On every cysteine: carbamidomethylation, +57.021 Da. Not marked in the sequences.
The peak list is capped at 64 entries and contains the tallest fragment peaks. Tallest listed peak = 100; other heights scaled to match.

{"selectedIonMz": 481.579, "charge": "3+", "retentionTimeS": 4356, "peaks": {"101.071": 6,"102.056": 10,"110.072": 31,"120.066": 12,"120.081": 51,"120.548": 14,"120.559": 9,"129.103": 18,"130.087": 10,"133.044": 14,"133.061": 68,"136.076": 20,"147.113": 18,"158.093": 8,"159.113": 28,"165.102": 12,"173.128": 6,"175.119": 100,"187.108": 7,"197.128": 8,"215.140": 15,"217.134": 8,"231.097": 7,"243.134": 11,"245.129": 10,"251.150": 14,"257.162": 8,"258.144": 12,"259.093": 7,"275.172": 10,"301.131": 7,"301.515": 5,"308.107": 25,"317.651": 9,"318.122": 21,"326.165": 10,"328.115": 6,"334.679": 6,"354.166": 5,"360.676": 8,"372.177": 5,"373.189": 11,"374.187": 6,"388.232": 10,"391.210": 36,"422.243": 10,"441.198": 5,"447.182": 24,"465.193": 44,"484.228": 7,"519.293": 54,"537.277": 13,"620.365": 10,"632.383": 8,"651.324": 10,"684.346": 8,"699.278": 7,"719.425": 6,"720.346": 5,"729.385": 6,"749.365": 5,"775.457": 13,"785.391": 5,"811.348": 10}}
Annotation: 519.293 y4 | 120.081 F immonium | 391.210 b4-H2O | 110.072 H immonium | 147.113 y1 | 129.103 y1-H2O | 251.150 b2 | 133.044 C(cam) immonium | 537.277 b5 | 258.144 y2-NH3 | 373.189 int. PFQ | 130.087 y1-NH3 | 811.348 b7 | 651.324 b6 | 326.165 b6(2+) | 275.172 y2 | 422.243 y3 | 317.651 b6-NH3(2+) | 257.162 y2-H2O | 632.383 y5 | 101.071 Q immonium
Top hit: LHSAQNCLPFQK 0.99
Modifications: only the fixed ones
Elemental formula: C63H99N19O18S
Calculated monoisotopic mass: 1441.7136 Da
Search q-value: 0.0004
Measured neutral mass: 1441.715 Da
Residues the ladder does not order: L1-H2, S3-Q5

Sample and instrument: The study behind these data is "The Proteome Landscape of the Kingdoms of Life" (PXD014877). A survey of the proteomes of about 100 taxonomically diverse organisms from all kingdoms of life (bacteria, archaea, protists, fungi, plants, animals), measured with one standardized workflow using a microstructured chromatography column. Eukaryotic digests were split into 8 high-pH reversed-phase fractions, while prokaryotes were measured as single runs. The data are used to compare proteome composition across species and to train peptide property prediction. Digestion enzyme: trypsin. Instrument used: Q Exactive. Fragmentation used: HCD.